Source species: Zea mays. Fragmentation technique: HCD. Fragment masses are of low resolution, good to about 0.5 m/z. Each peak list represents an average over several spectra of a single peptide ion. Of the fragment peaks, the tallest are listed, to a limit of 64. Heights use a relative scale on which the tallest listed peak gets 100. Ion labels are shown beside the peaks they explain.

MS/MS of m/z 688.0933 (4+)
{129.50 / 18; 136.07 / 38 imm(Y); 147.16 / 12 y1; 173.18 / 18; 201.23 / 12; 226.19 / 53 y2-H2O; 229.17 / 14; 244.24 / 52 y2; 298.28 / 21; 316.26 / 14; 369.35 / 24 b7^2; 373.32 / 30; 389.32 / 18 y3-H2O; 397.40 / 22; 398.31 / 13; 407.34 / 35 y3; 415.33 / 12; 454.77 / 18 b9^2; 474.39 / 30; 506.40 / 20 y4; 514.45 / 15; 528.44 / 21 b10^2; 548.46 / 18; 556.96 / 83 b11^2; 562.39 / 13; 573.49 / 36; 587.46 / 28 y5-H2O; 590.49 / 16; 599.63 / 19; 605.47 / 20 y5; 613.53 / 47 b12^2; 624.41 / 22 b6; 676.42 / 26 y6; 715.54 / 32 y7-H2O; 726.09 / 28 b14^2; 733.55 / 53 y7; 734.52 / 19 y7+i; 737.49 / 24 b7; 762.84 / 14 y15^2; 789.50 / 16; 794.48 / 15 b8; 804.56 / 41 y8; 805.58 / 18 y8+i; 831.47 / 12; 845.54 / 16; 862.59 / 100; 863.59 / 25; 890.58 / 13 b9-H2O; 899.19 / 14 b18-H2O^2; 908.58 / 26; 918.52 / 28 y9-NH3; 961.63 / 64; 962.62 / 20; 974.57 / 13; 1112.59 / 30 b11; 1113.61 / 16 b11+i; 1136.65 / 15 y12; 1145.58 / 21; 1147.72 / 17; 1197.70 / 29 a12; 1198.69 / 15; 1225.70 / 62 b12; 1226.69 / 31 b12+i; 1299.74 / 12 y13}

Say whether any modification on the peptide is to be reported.
The answer is no.

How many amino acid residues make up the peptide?
Length: 27 residues.

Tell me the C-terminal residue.
K, that is, lysine.

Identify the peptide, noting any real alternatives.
{"GRHDSAIGNFGIPQYGGSMAGAVVYPK": "99%"}

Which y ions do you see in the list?
y1, y2, y3, y4, y5, y6, y7, y8, y12, y13 and y15.

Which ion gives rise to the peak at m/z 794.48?
mz=794.48; ion=b8; description=the first 8 residues (GRHDSAIG), charge 1+

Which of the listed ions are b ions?
b6, b7, b8, b9, b10, b11, b12 and b14.